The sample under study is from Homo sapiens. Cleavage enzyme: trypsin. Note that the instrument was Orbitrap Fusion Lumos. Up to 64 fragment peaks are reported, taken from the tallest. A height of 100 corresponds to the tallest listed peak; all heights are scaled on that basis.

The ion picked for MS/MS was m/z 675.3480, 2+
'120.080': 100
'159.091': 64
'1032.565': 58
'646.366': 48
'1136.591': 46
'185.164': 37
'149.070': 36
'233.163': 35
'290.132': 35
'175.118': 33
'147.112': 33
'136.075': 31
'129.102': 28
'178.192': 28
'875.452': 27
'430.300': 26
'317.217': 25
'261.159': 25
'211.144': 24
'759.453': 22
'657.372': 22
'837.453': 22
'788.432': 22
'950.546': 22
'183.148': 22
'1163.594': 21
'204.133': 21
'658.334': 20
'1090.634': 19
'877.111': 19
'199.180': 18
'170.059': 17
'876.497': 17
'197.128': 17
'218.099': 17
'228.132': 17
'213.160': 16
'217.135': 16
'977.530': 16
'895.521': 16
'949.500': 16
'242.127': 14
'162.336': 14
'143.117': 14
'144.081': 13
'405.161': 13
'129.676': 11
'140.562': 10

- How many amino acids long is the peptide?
  A total of 11 residues.

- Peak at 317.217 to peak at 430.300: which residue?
  Between the peaks lies a gap of 113.083, matching leucine or isoleucine (L/I), for which the residue mass is 113.084.

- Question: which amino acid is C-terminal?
  Lysine (K)

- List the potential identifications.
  {"WMSWESILLGK": "99%"}

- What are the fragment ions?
  147.112 y1, 204.133 y2, 317.217 y3, 430.300 y4, 759.453 y7, 1032.565 y9, 405.161 b3, 129.102 y1-H2O, 290.132 a2, 159.091 W immonium

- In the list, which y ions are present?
  y1, y2, y3, y4, y7 and y9.